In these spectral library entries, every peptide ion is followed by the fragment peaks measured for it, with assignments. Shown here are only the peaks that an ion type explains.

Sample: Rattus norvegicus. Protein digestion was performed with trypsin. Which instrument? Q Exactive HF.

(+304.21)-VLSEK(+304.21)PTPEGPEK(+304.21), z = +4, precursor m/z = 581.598
#1 155.082  76 (internal GP)
#2 171.113  104 (internal PT-CO)
#3 181.097  54 (internal PT-H2O)
#4 199.108  195 (internal PT)
#5 227.103  150 (internal PE)
#6 266.114  51 (internal PEG-H2O)
#7 284.124  111 (internal PEG)
#8 305.215  218 (intact tag)
#9 376.288  36 (a1)
#10 404.283  199 (b1)
#11 451.320  466 (y1)
#12 517.367  120 (b2)
#13 562.353  254 (y2-H2O)
#14 586.388  76 (b3-H2O)
#15 604.399  76 (b3)
#16 659.405  34 (y3-H2O)
#17 677.415  416 (y3)
#18 733.441  106 (b4)
#19 734.437  388 (y4)
#20 762.468  34 (internal LSEK(+304.21))
#21 845.470  80 (y5-H2O)
#22 863.480  80 (y5)
#23 942.522  57 (y6-H2O)
#24 960.532  257 (y6)
#25 1137.749  207 (a5)
#26 1147.733  41 (b5-H2O)
#27 1165.744  999 (b5)
#28 1335.851  147 (a7)
#29 1345.835  97 (b7-H2O)
#30 1363.845  371 (b7)
#31 1561.947  49 (a9)
#32 1589.941  121 (b9)
#33 1646.962  65 (b10)
Match confidence: 99%

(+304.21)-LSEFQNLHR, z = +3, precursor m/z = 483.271
#1 110.071  644 (immonium H)
#2 120.081  999 (immonium F)
#3 158.093  78 (y1-NH3)
#4 175.119  507 (y1)
#5 305.215  534 (intact tag)
#6 312.178  157 (y2)
#7 390.304  86 (a1)
#8 418.299  355 (b1)
#9 425.262  113 (y3)
#10 487.321  181 (b2-H2O)
#11 505.331  279 (b2)
#12 522.278  64 (y4-NH3)
#13 539.305  325 (y4)
#14 606.379  123 (a3)
#15 616.362  94 (b3-H2O)
#16 634.374  656 (b3)
#17 650.338  246 (y5-NH3)
#18 667.362  251 (y5)
#19 753.446  87 (a4)
#20 781.442  213 (b4)
#21 814.432  105 (y6)
#22 1030.507  61 (y8)
Match confidence: 99%

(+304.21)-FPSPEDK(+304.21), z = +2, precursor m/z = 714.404
#1 120.081  202 (immonium F)
#2 305.215  523 (intact tag)
#3 424.288  473 (a1)
#4 451.320  745 (y1)
#5 452.283  999 (b1)
#6 566.347  163 (y2)
#7 608.371  46 (a3)
#8 636.367  187 (b3)
#9 695.387  52 (y3)
#10 792.443  917 (y4)
#11 862.463  45 (b5)
#12 863.470  47 (b5 13C)
#13 879.475  170 (y5)
#14 958.517  74 (y6-H2O)
#15 976.528  522 (y6)
#16 1427.801  908 (precursor)
Match confidence: 99%

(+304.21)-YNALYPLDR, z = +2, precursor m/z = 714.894
#1 136.076  303 (immonium Y)
#2 158.092  102 (y1-NH3)
#3 175.119  999 (y1)
#4 273.120  95 (y2-NH3)
#5 305.215  273 (intact tag)
#6 440.283  248 (a1)
#7 468.278  360 (b1)
#8 483.256  308 (y4-NH3)
#9 500.283  382 (y4)
#10 582.323  233 (b2)
#11 653.359  500 (b3)
#12 738.448  103 (a4)
#13 766.443  225 (b4)
Match confidence: 99%